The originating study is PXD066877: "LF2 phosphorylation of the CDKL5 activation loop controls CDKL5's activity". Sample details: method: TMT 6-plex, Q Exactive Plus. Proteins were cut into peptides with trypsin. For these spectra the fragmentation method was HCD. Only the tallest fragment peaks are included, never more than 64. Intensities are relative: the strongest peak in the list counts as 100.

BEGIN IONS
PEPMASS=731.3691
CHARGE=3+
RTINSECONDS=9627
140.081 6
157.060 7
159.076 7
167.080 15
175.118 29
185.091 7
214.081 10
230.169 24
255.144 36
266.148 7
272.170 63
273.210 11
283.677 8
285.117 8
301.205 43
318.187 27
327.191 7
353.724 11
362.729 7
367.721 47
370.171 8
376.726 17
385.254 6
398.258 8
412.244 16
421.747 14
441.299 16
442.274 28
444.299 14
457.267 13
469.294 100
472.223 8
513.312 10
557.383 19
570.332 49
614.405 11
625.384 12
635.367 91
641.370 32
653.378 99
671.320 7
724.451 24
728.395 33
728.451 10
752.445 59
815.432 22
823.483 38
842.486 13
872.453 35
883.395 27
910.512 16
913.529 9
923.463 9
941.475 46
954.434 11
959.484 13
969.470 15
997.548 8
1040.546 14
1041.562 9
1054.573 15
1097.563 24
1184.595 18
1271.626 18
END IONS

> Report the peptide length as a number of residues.
It has 22 residues.

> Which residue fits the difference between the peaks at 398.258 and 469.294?
The observed gap, 71.036, agrees with the residue mass of alanine (A), 71.037.

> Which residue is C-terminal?
Arginine, written R.

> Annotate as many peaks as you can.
{"b_3+": 469.294, "b_5+": 653.378, "b_5-H2O+": 635.367, "y_2+": 272.170, "b_6+": 752.445, "y_6+": 570.332, "y_11-H3PO4+": 941.475, "b_1+": 301.205, "b_7+": 823.483, "y_2-NH3+": 255.144, "y_10+": 872.453, "y_8+": 728.395, "y_7+": 641.370, "y_1+": 175.118, "y_4+": 442.274, "intact tag": 230.169, "a_6+": 724.451, "y_13-H3PO4+": 1097.563, "y_9+": 815.432, "y_15-H3PO4+": 1271.626, "y_14-H3PO4+": 1184.595, "a_3+": 441.299, "b_8+": 910.512, "b_10+": 1054.573, "int(PS-H2O)": 167.080, "y_12-H3PO4+": 1040.546, "a_5+": 625.384, "a_1+": 273.210, "y_5+": 513.312, "b_2+": 398.258, "b_9+": 997.548, "int(AS)": 159.076, "int(PS)": 185.091, "int(PAP)": 266.148, "y_3+": 385.254}

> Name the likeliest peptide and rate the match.
(+229.16)-APAPSVASSGVS(+79.97)GSSAGAGLPR
Confidence in the match: very high
Close rivals: none close

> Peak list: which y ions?
y1, y2, y3, y4, y5, y6, y7, y8, y9 and y10.

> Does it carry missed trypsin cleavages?
There are none.